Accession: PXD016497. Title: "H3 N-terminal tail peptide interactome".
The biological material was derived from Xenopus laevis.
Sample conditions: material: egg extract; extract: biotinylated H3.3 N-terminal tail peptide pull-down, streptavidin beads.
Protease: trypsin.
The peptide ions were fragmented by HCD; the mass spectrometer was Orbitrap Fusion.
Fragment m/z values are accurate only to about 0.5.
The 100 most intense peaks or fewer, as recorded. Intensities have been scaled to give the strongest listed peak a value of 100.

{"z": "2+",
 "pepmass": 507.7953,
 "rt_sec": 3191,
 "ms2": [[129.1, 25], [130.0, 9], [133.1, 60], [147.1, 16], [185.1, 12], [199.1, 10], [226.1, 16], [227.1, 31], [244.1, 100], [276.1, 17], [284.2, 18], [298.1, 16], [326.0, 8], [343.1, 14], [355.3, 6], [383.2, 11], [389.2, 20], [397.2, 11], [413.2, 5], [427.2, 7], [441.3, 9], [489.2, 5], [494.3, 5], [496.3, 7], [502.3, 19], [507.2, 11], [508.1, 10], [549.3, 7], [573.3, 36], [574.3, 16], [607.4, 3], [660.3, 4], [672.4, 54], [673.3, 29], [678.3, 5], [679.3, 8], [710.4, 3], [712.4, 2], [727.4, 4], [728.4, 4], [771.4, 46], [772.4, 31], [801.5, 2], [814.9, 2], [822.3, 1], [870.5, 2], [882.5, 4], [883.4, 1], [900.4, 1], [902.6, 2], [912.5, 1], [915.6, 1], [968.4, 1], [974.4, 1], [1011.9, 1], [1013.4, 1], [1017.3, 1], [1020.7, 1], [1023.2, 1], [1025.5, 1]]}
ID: DQVVALLEK, probability 0.99
Modified residues: none
Monoisotopic mass: 1013.5757 Da
Share of listed intensity explained: 62%
Precursor neutral mass: 1013.576 Da
Explained peaks: 244.1 (b2), 672.4 (y6), 771.4 (y7), 573.3 (y5), 227.1 (b2-NH3), 673.3 (y6 M+1), 129.1 (y1-H2O), 389.2 (y3), 502.3 (y4), 276.1 (y2), 574.3 (y5 M+1), 226.1 (b2-H2O), 147.1 (y1), 343.1 (b3), 441.3 (y8-H2O 2+), 326.0 (b3-NH3), 496.3 (b5-NH3), 882.5 (y8-NH3), 883.4 (y8-NH3 M+1)